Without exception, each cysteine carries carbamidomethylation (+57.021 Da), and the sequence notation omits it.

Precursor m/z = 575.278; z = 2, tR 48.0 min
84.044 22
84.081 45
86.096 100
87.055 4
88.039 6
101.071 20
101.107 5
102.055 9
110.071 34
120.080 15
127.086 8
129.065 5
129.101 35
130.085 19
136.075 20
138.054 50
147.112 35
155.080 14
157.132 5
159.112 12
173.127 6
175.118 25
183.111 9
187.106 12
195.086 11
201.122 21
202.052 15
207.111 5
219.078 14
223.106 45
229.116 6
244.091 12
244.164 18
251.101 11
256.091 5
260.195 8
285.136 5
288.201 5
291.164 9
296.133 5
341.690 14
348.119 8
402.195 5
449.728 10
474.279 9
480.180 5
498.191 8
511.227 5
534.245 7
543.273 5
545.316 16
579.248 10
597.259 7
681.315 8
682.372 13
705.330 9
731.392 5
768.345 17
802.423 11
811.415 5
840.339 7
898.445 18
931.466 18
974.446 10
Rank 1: SYSEHAWIR via the M+1 peak
Certainty: 85%
Runners-up: AM(ox)EAQDDLIK (confidence 10%)
Formula: C52H73N15O15
Share of listed intensity explained: 38%
Measured neutral mass: 1148.541 Da (M+1 peak)
Peaks accounted for (top candidate): 175.12 -> y1, 288.20 -> y2, 474.28 -> y3, 545.32 -> y4, 682.37 -> y5, 341.69 -> y5++, 811.42 -> y6, 898.45 -> y7, 449.73 -> y7++, 251.10 -> b2, 223.11 -> a2, 84.04 -> imm. E-H2O, 86.10 -> imm. L/I, 102.06 -> imm. E, 110.07 -> imm. H, 136.08 -> imm. Y
Probably mixed in: GHTDSVQDISFDQSGK, charge 3, m/z 574.26; its peaks: 147.11 -> y1, 195.09 -> b2, 291.16 -> y3, 296.13 -> b3, 498.19 -> b5, 534.25 -> y5, 597.26 -> b6, 681.32 -> y6, 768.35 -> y7, 840.34 -> b8

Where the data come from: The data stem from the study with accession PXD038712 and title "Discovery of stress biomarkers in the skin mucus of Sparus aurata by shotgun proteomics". This sample is of Sparus aurata origin. Conditions of this sample: material: skin mucus; treatment: repeated net-handling. Peptides were generated by digestion with trypsin. These spectra were measured on Q Exactive.